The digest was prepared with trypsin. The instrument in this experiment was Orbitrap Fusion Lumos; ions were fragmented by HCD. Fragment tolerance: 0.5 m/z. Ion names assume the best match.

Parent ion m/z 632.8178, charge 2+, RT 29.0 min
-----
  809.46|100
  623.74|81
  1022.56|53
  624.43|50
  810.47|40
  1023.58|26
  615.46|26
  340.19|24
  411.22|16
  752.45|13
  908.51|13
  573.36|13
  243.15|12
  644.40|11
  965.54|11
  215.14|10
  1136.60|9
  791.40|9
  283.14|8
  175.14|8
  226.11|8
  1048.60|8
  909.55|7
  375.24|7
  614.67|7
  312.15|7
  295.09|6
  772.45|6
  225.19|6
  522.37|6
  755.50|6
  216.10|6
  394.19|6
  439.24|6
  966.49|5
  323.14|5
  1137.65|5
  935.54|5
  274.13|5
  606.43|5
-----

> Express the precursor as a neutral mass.
Subtract 1.00728 from the m/z and multiply the result by 2: 1263.621 Da.

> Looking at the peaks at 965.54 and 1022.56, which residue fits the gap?
The residue matching the gap of 57.02 is glycine (G), residue mass 57.02.

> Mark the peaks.
175.14 is y1 +R, 274.13 is y2 +V, 375.24 is y3 +T, 522.37 is y4 +F, 752.45 is y6 +ET, 809.46 is y7 +G, 908.51 is y8 +V, 965.54 is y9 +G, 1022.56 is y10 +G, 1136.60 is y11 +N, 243.15 is b2 +QN, 606.43 is y5-NH3, 791.40 is y7-H2O, 225.19 is b2-H2O, 226.11 is b2-NH3, 283.14 is b3-NH3, 340.19 is b4-NH3, 439.24 is b5-NH3, 215.14 is a2, 623.74 is p-H2O²⁺, 810.47 is y7+i, 909.55 is y8+i, 966.49 is y9+i, 1023.58 is y10+i, 1137.65 is y11+i

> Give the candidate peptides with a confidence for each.
- QNGGVGETFTVR 99%

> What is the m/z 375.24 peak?
m/z 375.24 is y3: the last 3 residues (TVR), charge 1+.

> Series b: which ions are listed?
b2.

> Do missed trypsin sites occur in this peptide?
Zero.